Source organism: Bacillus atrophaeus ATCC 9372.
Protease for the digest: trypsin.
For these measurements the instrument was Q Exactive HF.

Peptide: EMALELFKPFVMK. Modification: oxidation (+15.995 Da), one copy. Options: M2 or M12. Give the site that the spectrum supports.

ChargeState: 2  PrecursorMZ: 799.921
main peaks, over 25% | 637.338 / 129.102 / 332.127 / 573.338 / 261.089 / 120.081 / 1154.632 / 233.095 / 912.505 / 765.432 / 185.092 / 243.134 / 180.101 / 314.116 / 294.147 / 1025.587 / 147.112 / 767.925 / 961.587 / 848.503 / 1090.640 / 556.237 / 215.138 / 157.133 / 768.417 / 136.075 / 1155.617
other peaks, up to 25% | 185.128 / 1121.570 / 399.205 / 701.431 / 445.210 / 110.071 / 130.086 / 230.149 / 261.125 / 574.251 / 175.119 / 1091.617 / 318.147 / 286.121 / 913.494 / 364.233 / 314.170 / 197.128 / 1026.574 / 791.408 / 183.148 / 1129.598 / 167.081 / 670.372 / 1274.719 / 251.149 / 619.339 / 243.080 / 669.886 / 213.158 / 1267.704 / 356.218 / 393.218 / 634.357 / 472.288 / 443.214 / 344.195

On the basis of b2 at 261.089, b3 at 332.127 and y5 at 637.338, the site that fits is M12, not M2. Modified at M12: EMALELFKPFVM(+15.99)K.

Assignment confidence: firm, 99%
Peak assignments: 120.081 imm(F); 129.102 y1-H2O; 130.086 y1-NH3; 147.112 y1; 157.133 AL-CO internal; 185.128 AL internal; 215.138 LE-CO internal; 230.149 y2-CH4SO; 233.095 a2; 243.080 b2-H2O; 243.134 LE internal; 261.089 b2; 294.147 y2; 314.116 b3-H2O; 314.170 ALE internal; 332.127 b3; 344.195 PFV internal; 356.218 LEL internal; 393.218 y3; 445.210 b4; 472.288 KPFV internal; 556.237 b5-H2O; 573.338 y5-CH4SO; 574.251 b5; 634.357 y10^2; 637.338 y5; 669.886 y11^2; 701.431 y6-CH4SO; 765.432 y6; 791.408 precursor-NH3^2; 848.503 y7-CH4SO; 912.505 y7; 961.587 y8-CH4SO; 1025.587 y8; 1154.632 y9; 1267.704 y10